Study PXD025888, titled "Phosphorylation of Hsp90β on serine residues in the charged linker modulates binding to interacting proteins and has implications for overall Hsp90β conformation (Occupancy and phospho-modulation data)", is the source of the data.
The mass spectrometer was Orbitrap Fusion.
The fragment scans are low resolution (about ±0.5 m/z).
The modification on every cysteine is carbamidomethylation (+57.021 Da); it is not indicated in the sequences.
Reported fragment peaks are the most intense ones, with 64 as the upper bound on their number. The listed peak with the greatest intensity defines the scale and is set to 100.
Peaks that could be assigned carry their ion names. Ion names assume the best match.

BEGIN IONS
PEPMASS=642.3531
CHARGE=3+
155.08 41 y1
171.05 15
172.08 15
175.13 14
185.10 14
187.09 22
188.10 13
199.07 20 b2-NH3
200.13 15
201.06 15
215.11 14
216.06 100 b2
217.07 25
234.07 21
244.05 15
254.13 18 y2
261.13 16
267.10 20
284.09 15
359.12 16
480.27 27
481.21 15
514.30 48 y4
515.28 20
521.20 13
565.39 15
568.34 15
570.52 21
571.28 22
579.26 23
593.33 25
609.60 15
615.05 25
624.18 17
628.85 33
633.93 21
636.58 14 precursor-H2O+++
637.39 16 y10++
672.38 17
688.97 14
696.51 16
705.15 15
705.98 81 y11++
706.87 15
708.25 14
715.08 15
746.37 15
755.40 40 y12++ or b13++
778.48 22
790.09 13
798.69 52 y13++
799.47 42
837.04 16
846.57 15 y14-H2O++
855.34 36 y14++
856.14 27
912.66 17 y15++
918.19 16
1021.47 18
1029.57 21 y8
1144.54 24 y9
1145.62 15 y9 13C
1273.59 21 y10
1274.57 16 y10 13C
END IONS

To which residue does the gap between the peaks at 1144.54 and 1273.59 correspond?
The two peaks differ by 129.05; this matches glutamate (E), residue mass 129.04.

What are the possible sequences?
TNLSVHEDK[+8.0142]NR[+10.0083]VPYVK[+8.0142] (prob. 99%)

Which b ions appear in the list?
b2.